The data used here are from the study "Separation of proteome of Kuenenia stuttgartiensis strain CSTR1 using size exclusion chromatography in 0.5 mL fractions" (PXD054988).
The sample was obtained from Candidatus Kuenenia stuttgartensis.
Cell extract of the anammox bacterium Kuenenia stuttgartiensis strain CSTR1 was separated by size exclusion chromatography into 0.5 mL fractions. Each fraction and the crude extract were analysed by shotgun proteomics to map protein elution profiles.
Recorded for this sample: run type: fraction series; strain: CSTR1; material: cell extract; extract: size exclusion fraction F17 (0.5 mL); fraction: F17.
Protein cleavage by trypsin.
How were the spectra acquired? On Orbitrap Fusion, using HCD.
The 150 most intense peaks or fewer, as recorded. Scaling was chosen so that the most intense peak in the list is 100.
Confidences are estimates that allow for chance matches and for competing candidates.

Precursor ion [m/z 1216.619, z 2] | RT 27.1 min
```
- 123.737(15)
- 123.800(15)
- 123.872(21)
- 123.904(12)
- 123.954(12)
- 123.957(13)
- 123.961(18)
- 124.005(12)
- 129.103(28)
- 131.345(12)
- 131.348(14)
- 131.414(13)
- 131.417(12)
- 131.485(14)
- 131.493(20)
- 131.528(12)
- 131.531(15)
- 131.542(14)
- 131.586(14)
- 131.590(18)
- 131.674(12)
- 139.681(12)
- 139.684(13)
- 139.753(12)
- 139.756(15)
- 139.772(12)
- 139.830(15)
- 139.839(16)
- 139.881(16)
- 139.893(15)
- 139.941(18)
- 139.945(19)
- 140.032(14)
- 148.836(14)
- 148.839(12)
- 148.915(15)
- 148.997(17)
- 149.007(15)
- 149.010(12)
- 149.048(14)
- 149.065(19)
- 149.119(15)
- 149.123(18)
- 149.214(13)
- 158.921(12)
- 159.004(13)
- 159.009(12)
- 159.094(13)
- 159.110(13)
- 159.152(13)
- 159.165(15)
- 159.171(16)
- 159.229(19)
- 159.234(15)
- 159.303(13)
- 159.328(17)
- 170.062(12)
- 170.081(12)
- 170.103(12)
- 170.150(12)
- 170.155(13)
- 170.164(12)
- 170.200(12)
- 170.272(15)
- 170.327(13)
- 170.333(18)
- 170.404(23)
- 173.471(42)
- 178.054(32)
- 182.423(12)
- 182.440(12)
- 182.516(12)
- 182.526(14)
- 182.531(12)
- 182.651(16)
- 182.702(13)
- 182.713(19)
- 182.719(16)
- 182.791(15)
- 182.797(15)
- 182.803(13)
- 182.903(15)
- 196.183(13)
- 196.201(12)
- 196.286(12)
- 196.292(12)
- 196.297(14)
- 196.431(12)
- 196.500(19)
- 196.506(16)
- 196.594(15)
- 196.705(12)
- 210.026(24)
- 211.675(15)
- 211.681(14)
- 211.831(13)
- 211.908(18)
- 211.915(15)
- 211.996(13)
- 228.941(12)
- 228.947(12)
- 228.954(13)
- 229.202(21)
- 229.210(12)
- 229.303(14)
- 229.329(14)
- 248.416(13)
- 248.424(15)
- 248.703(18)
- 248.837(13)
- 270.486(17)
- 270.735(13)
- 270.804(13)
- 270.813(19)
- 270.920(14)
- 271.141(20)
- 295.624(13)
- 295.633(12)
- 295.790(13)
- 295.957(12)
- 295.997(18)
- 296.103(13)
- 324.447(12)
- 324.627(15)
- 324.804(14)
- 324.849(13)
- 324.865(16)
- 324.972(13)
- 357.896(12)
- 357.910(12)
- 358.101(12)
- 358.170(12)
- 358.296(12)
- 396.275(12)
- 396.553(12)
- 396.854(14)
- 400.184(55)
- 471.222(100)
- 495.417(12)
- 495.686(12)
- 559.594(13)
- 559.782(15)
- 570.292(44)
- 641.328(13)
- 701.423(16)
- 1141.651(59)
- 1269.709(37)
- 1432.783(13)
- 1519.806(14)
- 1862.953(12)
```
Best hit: (+57.02)-VNEAVANGTSYGAPTELEIQLAK
Est. probability: 0.40
Explained peaks:
b4 471.222
y10 1141.651
b3 400.184
b5 570.292
y12 1269.709
a1 129.103
b2 271.141
y6 701.423
y14 1519.806
b6 641.328
y13 1432.783
y18 1862.953